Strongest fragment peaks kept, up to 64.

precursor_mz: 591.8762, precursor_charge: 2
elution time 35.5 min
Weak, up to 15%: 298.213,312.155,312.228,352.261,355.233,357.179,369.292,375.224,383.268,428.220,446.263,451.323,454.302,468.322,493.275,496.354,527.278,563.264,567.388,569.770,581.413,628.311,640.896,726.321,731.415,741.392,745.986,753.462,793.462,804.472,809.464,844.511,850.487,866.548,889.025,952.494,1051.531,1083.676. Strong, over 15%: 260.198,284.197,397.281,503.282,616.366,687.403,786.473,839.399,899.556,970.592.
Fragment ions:
y10	970.592
y7	687.403
b3	284.197
y8	786.473
y9	899.556
y5	503.282
y6	616.366
y2	260.198
b4	397.281
y11	1083.676
internal-LGAD	357.179
b6	567.388
internal-LAL	298.213
internal-ALVA	355.233
y3	375.224
b5	496.354
y4	446.263
Peptide matches: {"VLALVALGADLK": "99%"}
Molecular formula: C55H99N13O15; Theoretical neutral mass: 1181.7384 Da; Precursor error: -0.4 ppm; Explained intensity: 76%; Cleavages seen: 10 of 11; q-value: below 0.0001; From protein: Uncharacterized protein (MXAN_6932, Q1CX27); Residues: 261-272; Neutral mass: 1181.738 Da; Residues whose order the peaks leave open: L11-K12

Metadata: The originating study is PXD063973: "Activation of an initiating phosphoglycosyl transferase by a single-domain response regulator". The analysed material came from Myxococcus xanthus DK 1622. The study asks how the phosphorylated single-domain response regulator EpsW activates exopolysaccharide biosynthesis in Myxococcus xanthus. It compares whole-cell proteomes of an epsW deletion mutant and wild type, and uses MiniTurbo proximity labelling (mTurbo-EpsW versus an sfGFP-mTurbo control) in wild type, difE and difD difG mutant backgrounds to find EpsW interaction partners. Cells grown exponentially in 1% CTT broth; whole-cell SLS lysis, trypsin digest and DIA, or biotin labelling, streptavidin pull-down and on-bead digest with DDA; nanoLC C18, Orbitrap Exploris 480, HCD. Experimental condition: strain: DK1622 background; material: cells. Cleavage enzyme: trypsin. Mass spectrometer Orbitrap Exploris 480, fragmentation HCD.